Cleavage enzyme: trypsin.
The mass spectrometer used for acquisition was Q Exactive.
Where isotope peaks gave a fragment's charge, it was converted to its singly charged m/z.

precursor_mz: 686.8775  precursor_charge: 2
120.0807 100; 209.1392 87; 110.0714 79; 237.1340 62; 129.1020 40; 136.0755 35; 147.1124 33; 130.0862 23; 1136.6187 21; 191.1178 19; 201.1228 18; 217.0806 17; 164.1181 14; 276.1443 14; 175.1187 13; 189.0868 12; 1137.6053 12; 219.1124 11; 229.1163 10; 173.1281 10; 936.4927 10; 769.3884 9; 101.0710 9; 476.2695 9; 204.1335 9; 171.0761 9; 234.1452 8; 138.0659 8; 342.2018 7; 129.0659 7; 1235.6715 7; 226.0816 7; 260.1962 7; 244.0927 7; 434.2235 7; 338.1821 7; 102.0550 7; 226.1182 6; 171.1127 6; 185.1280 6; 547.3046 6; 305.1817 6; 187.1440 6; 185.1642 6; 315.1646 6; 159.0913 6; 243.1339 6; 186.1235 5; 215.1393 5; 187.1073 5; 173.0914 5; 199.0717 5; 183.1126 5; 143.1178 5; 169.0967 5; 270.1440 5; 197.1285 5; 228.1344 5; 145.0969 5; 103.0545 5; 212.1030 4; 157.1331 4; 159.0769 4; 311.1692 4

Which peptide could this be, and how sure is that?
HVTVLEFADTLK [99%]

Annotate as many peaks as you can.
  102.0550 immonium E
  110.0714 immonium H
  120.0807 immonium F
  129.1020 y1-H2O
  130.0862 y1-NH3
  147.1124 y1
  173.1281 VT-CO internal
  183.1126 VT-H2O internal
  187.1440 TL-CO internal
  189.0868 DT-CO internal
  191.1178 FA-CO internal
  197.1285 TL-H2O internal
  199.0717 DT-H2O internal
  201.1228 VT internal
  209.1392 a2
  215.1393 TL internal
  217.0806 DT internal
  219.1124 FA internal
  237.1340 b2
  243.1339 LE internal
  260.1962 y2
  338.1821 b3
  342.2018 VLE internal
  476.2695 y4
  547.3046 y5
  936.4927 y8
  1136.6187 y10
  1235.6715 y11

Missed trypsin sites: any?
No missed cleavages.

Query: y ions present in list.
y1, y2, y4, y5, y8, y10 and y11.

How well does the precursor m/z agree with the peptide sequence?
theoretical_mz=686.8772; error=+0.5 ppm.